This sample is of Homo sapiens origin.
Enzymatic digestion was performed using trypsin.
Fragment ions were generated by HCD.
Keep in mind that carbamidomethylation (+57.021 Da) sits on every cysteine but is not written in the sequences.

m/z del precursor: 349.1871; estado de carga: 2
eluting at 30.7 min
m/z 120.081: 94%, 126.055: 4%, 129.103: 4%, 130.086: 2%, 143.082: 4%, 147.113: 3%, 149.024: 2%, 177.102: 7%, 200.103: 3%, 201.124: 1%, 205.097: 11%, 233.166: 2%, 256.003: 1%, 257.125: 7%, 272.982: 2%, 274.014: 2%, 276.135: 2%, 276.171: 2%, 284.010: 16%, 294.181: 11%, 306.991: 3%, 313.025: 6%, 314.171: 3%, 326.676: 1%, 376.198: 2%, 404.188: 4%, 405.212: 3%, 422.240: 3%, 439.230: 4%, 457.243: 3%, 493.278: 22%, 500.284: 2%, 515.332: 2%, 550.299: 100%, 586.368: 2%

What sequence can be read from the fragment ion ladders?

The precursor has m/z 349.1871 and charge 2+, which gives a neutral mass of 696.360 Da.

Take water plus a proton (19.018) as the start and read the y series from the C-terminus:
y1 147.113: +128.095 = K
y2 294.181: +147.068 = F
y3 422.240: +128.059 = Q
y4 493.278: +71.038 = A
y5 550.299: +57.021 = G
From the final y ion to the full peptide (MH+): 147.07 = F

b ladder (N-terminus first), start = proton (1.007):
b2 205.097: +204.090 = perhaps F + G (order unknown)
b3 276.135: +71.038 = A
Delta mass, final b ion to full peptide (MH+ minus water): 403.22 = a stretch of undetermined residues

For the matched peptide, FGAQFK, the calculated mass is 696.360 Da.

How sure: 0.99
Fragment ions:
| m/z | ion |
|---|---|
| 120.081 | Imm-F |
| 129.103 | y1-H2O |
| 130.086 | y1-NH3 |
| 147.113 | y1 |
| 177.102 | a2 |
| 200.103 | int AQ |
| 205.097 | b2 |
| 257.125 | int GAQ |
| 276.135 | b3 |
| 276.171 | y2-H2O |
| 294.181 | y2 |
| 405.212 | y3-NH3 |
| 422.240 | y3 |
| 493.278 | y4 |
| 550.299 | y5 |